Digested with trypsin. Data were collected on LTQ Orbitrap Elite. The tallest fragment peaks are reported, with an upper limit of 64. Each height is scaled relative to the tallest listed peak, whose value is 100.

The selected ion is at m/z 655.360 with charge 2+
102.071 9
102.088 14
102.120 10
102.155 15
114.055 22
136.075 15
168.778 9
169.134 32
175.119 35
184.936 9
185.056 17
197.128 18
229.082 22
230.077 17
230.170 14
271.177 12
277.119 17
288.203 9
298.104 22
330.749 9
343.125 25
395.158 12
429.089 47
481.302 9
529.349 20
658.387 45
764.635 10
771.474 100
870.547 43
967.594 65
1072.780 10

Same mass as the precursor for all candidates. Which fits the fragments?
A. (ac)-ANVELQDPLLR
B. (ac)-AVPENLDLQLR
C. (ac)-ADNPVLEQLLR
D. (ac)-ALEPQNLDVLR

(ac)-ADNPVLEQLLR, candidate C. Counting the matched b and y ions gives 3 for A, 4 for B, 10 for C and 3 for D.

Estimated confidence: firm
Matched peaks: 771.47 is y6+, 967.59 is y8+, 658.39 is y5+, 870.55 is y7+, 175.12 is y1+, 169.13 is PV-CO internal, 343.13 is b3+, 114.06 is b1+, 229.08 is b2+, 529.35 is y4+, 197.13 is PV internal, 230.08 is DN internal, 271.18 is y2-NH3+, 288.20 is y2+